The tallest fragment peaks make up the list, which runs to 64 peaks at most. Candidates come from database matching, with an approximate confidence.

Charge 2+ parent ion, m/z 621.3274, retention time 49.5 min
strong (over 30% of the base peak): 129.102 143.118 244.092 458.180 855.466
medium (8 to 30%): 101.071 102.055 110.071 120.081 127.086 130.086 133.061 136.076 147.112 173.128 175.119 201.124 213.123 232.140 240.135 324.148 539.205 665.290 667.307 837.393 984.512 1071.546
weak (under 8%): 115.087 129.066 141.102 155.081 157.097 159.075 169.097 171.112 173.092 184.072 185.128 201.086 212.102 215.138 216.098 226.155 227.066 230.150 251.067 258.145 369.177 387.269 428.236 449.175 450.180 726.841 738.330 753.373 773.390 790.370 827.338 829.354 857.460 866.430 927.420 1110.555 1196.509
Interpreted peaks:
mz,ion
175.119,y1 +R
387.269,y3 +LV
855.466,y7
428.236,y7 2+
984.512,y8 +E
1071.546,y9 +S
171.112,b1 +(cam)-L
258.145,b2 +S
240.135,b2-H2O
369.177,b3-H2O
143.118,a1
230.150,a2
101.071,imm Q
102.055,imm E
Top hit: (cam)-LSEPNQELVR [85%]
Modifications: carbamidomethylation on the N-terminus | Chemical formula: C52H88N16O19 | Matched intensity: 32% | Species: Chlorella vulgaris | Observed mass: 1240.640 Da | Order not fixed by the main ion series: P4-E7, L8-V9

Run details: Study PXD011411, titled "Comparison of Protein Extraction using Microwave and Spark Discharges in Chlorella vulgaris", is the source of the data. Organism(s): Chlorella vulgaris. Protein digestion was performed with trypsin. Note that the data were acquired on Q Exactive with HCD fragmentation.